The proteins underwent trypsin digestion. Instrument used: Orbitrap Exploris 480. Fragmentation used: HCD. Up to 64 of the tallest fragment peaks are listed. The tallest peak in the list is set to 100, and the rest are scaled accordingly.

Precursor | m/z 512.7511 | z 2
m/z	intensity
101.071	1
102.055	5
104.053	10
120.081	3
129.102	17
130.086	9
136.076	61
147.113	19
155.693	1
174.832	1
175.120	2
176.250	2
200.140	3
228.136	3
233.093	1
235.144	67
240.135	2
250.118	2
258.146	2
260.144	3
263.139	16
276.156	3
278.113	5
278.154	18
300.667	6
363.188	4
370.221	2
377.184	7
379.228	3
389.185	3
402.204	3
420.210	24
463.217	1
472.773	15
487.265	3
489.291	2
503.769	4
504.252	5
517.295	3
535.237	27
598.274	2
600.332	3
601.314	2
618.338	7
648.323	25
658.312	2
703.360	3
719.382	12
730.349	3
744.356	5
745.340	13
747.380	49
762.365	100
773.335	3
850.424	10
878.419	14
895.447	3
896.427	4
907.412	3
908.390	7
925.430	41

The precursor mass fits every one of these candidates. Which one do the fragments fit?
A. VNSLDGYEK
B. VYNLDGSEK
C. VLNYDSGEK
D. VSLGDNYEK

It's B: VYNLDGSEK. Matched ions (b and y): 4 for A, 11 for B, 6 for C and 4 for D.

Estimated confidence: confident
Matched peaks: {"y7": 762.37, "a2": 235.14, "Y immonium": 136.08, "y8": 925.43, "y5": 535.24, "y6": 648.32, "y4": 420.21, "y1": 147.11, "y1-H2O": 129.10, "b2": 263.14, "y7-NH3": 745.34, "y1-NH3": 130.09, "b3": 377.18, "int YN": 278.11, "y7-H2O": 744.36, "E immonium": 102.06, "y3": 363.19, "y4-H2O": 402.20, "int NL-CO": 200.14, "int NL": 228.14, "y2": 276.16, "y8-H2O": 907.41, "y2-H2O": 258.15, "int YN-CO": 250.12, "y8++": 463.22}